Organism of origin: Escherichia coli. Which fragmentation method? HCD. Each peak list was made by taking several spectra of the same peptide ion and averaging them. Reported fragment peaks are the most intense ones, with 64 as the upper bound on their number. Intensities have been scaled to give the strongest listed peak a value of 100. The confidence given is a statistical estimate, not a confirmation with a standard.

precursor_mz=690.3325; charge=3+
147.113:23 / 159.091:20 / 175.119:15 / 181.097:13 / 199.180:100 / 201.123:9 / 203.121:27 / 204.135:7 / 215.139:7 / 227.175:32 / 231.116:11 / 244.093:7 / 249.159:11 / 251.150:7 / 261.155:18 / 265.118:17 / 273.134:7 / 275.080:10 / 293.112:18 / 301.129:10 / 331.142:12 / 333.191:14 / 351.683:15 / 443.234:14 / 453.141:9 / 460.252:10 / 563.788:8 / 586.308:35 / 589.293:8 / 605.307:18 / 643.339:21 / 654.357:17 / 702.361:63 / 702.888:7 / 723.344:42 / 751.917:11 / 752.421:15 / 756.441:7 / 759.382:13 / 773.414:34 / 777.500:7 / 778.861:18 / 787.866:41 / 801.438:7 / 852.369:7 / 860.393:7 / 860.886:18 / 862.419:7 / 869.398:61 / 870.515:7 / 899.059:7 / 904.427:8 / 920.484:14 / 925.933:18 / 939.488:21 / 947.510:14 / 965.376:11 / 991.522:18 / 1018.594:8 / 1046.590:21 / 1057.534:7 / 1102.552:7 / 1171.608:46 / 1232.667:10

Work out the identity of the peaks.
147.113 -> y1 | 204.135 -> y2 | 261.155 -> y3 | 460.252 -> y5 | 589.293 -> y6 | 773.414 -> y8 | 920.484 -> y9 | 991.522 -> y10 | 227.175 -> b2 | 199.180 -> a2 | 453.141 -> YE[Carbamidomethyl]C internal

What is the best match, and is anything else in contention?
LLYE[Carbamidomethyl]CNPM[Carbamidomethyl]AFLAEQAGGK (prob. 0.85) / [Carbamidomethyl]-LLYECNPM[Carbamidomethyl]AFLAEQAGGK (prob. 0.10)
Positional isomers that this scan does not fully resolve.

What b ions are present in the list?
b2.

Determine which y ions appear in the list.
y1, y2, y3, y5, y6, y8, y9 and y10.

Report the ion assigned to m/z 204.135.
The peak at m/z 204.135 comes from y2, that is, the last 2 residues (GK), charge 1+.